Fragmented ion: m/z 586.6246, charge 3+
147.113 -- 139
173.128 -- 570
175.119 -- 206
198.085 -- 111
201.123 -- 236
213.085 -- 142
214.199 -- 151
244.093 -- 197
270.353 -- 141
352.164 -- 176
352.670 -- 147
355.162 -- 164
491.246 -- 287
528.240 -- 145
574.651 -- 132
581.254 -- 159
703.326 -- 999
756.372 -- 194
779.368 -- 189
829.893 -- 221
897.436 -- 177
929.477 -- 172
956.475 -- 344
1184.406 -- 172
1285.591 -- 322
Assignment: VTSGKPEQEVPDTGEGK (90%)
Error: +2.3 ppm | Share of listed intensity explained: 68% | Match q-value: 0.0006 | Protein: Nuclear autoantigenic sperm protein (LOC113928745, A0A6J2DXJ2) | Position in protein: 294-310 | Organism: Zalophus californianus | Observed mass: 1756.852 Da
Ion assignments:
- y1, 147.11
- a2, 173.13
- b2, 201.12
- int(PD), 213.09
- int(GEG), 244.09
- y7++, 352.16
- int(PEQ), 355.16
- y5, 491.25
- y7, 703.33
- y15++, 779.37
- y16++, 829.89
- b9, 956.48
- y12, 1285.59

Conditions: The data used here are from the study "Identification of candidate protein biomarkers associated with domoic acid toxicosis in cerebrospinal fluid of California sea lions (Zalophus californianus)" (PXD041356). Sample species: Zalophus californianus. Post-mortem CSF (100 µg protein) lysed in SDS/TEAB, reduced with DTT, alkylated with chloroacetamide, S-Trap trypsin digestion, C18 cleanup; nano-LC C18 65 min gradient on Orbitrap Fusion Lumos, positive mode, DDA with HCD. Sample details: material: cerebrospinal fluid; setting: stranded animals in rehabilitation, collected post-mortem. Digestion of the proteins employed trypsin. These spectra were measured on Orbitrap Fusion Lumos.